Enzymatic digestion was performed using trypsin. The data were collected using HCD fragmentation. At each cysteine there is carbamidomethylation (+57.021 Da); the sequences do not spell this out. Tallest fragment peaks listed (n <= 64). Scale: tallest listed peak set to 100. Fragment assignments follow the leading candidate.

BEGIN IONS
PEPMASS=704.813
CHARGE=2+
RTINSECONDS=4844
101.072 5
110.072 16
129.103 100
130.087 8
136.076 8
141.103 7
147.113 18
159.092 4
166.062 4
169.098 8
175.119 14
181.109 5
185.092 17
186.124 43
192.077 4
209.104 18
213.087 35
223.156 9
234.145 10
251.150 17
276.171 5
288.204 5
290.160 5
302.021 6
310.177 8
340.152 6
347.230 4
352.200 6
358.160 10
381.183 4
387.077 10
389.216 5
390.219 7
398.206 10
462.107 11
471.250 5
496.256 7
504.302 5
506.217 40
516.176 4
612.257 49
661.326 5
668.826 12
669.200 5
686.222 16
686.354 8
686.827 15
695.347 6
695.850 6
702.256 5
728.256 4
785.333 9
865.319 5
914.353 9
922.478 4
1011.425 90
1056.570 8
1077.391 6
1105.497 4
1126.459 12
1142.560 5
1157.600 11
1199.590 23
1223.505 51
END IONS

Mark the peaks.
129.103 [y1-H2O], 130.087 [y1-NH3], 136.076 [imm. Y], 147.113 [y1], 159.092 [imm. W], 169.098 [b2-NH3], 185.092 [int. PD-CO], 186.124 [b2], 213.087 [int. PD], 310.177 [y2], 398.206 [b4], 496.256 [y3], 506.217 [y7++], 516.176 [int. PECE], 612.257 [y9++], 702.256 [int. PECEW], 728.256 [int. PDPECE], 785.333 [y5], 865.319 [int. PECEWY], 1011.425 [y7], 1126.459 [y8], 1223.505 [y9]

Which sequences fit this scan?
GKPDPECEWYK
Confidence: high